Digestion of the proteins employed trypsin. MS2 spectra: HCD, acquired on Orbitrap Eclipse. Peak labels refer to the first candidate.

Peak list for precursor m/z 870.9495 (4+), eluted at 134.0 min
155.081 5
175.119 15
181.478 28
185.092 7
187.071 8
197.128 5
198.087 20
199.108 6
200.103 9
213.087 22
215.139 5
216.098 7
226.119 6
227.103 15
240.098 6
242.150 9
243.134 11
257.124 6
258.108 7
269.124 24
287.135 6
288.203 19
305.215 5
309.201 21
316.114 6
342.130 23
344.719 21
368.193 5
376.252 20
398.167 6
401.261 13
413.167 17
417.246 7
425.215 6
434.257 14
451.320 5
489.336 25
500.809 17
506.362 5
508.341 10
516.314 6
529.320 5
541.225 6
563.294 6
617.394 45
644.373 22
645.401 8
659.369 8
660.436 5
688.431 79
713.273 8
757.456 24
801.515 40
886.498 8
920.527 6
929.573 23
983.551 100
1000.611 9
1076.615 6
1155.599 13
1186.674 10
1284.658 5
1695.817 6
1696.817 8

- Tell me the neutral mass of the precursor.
  That works out to 3479.769 Da: (m/z − 1.00728) × 4.

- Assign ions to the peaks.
  175.12 y1 +R
288.20 y2 +L
417.25 y3 +E
516.31 y4 +V
644.37 y6 +GA
757.46 y7 +L
886.50 y8 +E
983.55 y9 +P
1155.60 y11 +GD
1695.82 y16
376.25 b1 +(+304.21)-A
489.34 b2 +L
617.39 b3 +Q
688.43 b4 +A
801.52 b5 +L
929.57 b6 +Q
1000.61 b7 +A
1186.67 b9 +GE
660.44 a4
185.09 int(PD-CO)
187.07 int(GE)
198.09 int(SQ-H2O)
199.11 int(PE-CO)
200.10 int(QA)
213.09 int(PD)
215.14 int(EL-CO)
216.10 int(SQ)
227.10 int(PE)
240.10 int(AGE-H2O)
242.15 int(LQ)
243.13 int(EL)
257.12 int(QAG)
258.11 int(AGE)
269.12 int(SQA-H2O)
287.14 int(SQA)
316.11 int(DEA)
342.13 int(PDE)
368.19 int(QAAP)
398.17 int(QGDP)
413.17 int(APDE)
541.23 int(PDEAQ)
305.22 whole tag
1696.82 y16 13C

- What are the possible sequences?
  (+304.21)-ALQALQAGELESQAAPDEAQGDPELGAVELR
Match probability: 99%